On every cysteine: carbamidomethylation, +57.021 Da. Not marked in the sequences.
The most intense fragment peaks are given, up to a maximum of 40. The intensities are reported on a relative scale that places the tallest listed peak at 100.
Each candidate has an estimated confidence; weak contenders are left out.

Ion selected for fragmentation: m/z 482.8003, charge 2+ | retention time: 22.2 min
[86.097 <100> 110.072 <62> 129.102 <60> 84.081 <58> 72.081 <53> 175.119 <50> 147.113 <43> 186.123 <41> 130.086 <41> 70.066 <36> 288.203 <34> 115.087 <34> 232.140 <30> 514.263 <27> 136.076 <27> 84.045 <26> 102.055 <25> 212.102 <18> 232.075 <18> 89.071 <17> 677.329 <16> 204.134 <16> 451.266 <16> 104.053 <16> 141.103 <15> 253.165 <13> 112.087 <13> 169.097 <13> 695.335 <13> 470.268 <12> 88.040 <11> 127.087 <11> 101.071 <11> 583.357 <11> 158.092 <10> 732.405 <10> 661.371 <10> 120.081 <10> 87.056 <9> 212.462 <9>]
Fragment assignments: 72.081: imm(V), 84.081: imm(K-NH3), 86.097: imm(L/I), 87.056: imm(N), 110.072: imm(H), 129.102: y(1)-H2O, 130.086: y(1)-NH3, 147.113: y(1)
Putative IDs:
1) LNHVAIAVK	possible, 60%

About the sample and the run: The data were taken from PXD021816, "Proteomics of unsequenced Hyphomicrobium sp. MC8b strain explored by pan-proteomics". Sample from Hyphomicrobium sp. MC8b. The sample: strain: MC8b; material: cells; medium: mineral minimal medium; time: exponential phase; genome: PRJEB40967. The digesting enzyme was trypsin. Recorded on Q Exactive HF.